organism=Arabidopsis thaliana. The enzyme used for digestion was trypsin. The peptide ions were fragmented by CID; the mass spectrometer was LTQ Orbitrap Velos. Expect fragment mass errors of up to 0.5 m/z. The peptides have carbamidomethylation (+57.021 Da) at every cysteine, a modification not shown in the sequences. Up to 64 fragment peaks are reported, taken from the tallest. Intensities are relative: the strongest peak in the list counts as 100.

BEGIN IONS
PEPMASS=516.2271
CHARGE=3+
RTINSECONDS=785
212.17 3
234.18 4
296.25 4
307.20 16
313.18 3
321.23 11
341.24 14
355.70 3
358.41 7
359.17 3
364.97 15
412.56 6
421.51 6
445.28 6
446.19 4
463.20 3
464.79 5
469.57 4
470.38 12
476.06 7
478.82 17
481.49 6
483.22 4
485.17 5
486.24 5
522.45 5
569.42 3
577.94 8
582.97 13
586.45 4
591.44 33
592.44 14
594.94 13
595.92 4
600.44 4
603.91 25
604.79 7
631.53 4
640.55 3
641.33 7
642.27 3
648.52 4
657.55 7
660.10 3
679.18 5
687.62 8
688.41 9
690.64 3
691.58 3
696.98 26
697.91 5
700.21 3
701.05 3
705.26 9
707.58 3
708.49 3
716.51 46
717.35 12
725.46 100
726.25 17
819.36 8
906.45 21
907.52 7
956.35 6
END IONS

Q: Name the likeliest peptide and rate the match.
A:
#1 PGGEYHSNNPEMSK, 0.99

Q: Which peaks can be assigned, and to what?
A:
- b3, 212.17
- y2, 234.18
- b6²⁺, 321.23
- b4, 341.24
- b7²⁺ or y3, 364.97
- b9²⁺, 478.82
- b5-H2O, 486.24
- y9²⁺, 522.45
- b11-H2O²⁺, 582.97
- y5, 591.44
- y5 isotope, 592.44
- y10-H2O²⁺, 594.94
- y10²⁺, 603.91
- b6, 641.33
- b6 isotope, 642.27
- y12²⁺, 696.98
- y6, 705.26
- y13-H2O²⁺, 716.51
- y13²⁺, 725.46
- y7, 819.36
- y8, 906.45
- y8 isotope, 907.52
- b9, 956.35